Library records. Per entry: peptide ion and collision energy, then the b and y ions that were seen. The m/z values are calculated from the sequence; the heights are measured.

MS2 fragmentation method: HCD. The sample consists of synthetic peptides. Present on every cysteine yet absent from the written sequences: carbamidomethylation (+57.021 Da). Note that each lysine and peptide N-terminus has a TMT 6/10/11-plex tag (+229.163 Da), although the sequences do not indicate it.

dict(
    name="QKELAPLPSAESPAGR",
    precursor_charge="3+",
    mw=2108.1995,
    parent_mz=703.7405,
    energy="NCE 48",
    mass=np.array([175.119, 232.140, 303.178, 358.229, 400.230, 422.768, 479.310, 487.262, 514.829, 563.355, 616.305, 619.897, 715.487, 774.374, 844.529, 871.427, 957.613, 984.511, 1028.651, 1081.564, 1152.601]),
    intensity=np.array([19, 4, 2, 16, 16, 100, 34, 23, 21, 5, 3, 3, 4, 8, 11, 11, 4, 1, 3, 3, 1]),
    ion=["y1", "y2", "y3", "b1", "y4", "b3^2", "b4^2", "y5", "b5^2", "b6^2", "y6", "b7^2", "b2", "y8", "b3", "y9", "b4", "y10", "b5", "y11", "y12"]
)

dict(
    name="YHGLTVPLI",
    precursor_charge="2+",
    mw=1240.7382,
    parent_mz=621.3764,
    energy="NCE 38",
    mass=np.array([132.102, 245.186, 342.239, 350.703, 393.234, 401.226, 441.307, 450.761, 499.287, 530.292, 587.314, 700.398, 801.446, 900.514]),
    intensity=np.array([3, 48, 100, 48, 30, 70, 3, 15, 3, 39, 52, 52, 79, 30]),
    ion=["y1", "y2", "y3", "b4^2", "b1", "b5^2", "y4", "b6^2", "b7^2", "b2", "b3", "b4", "b5", "b6"]
)

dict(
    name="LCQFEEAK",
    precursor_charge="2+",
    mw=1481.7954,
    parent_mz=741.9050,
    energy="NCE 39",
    mass=np.array([343.254, 376.276, 447.313, 503.285, 576.355, 631.344, 705.398, 778.412, 852.466, 907.455, 980.525, 1036.497, 1107.534, 1140.556]),
    intensity=np.array([100, 90, 76, 54, 51, 55, 35, 25, 33, 32, 8, 25, 12, 22]),
    ion=["b1", "y1", "y2", "b2", "y3", "b3", "y4", "b4", "y5", "b5", "y6", "b6", "b7", "y7"]
)

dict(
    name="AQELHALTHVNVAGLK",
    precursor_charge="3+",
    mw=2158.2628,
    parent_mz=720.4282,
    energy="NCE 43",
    mass=np.array([301.207, 376.276, 404.729, 429.266, 440.248, 489.360, 496.790, 546.381, 547.314, 558.308, 615.843, 617.418, 665.377, 671.393, 716.487, 722.399, 808.451, 830.530, 879.489, 929.598, 992.573, 1093.620]),
    intensity=np.array([11, 51, 100, 11, 63, 15, 14, 44, 6, 68, 6, 47, 3, 91, 17, 3, 36, 31, 35, 11, 14, 6]),
    ion=["b1", "y1", "b5^2", "b2", "b6^2", "y2", "b7^2", "y3", "b8^2", "b3", "b9^2", "y4", "b10^2", "b4", "y5", "b11^2", "b5", "y6", "b6", "y7", "b7", "b8"]
)

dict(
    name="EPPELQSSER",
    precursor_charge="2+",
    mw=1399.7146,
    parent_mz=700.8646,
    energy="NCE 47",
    mass=np.array([175.119, 304.162, 359.213, 391.194, 456.266, 473.235, 478.226, 521.762, 606.284, 682.361, 719.368, 795.445, 848.411, 945.464, 1042.516, 1226.610]),
    intensity=np.array([77, 9, 100, 11, 31, 3, 16, 2, 11, 49, 34, 8, 15, 21, 45, 3]),
    ion=["y1", "y2", "b1", "y3", "b2", "y8^2", "y4", "y9^2", "y5", "b4", "y6", "b5", "y7", "y8", "y9", "b9"]
)

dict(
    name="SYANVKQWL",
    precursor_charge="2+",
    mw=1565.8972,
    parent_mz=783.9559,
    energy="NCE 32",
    mass=np.array([317.202, 318.181, 480.266, 551.303, 561.340, 625.369, 625.858, 665.346, 718.409, 764.414, 803.498, 902.566, 1016.609, 1087.646, 1121.672, 1250.709]),
    intensity=np.array([29, 2, 18, 19, 50, 100, 40, 26, 78, 23, 28, 10, 16, 15, 3, 13]),
    ion=["b1", "y2", "b2", "b3", "b6^2", "b7^2", "y8^2", "b4", "b8^2", "b5", "y4", "y5", "y6", "y7", "b6", "y8"]
)

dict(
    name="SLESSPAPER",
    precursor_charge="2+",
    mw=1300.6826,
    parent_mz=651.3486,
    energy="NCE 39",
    mass=np.array([175.119, 304.162, 317.202, 401.214, 430.286, 472.251, 559.329, 569.304, 646.361, 656.336, 733.393, 743.368, 830.446, 872.411, 901.483, 985.495, 1127.578]),
    intensity=np.array([100, 4, 43, 24, 22, 5, 45, 35, 34, 13, 69, 42, 6, 15, 54, 18, 20]),
    ion=["y1", "y2", "b1", "y3", "b2", "y4", "b3", "y5", "b4", "y6", "b5", "y7", "b6", "y8", "b7", "y9", "b9"]
)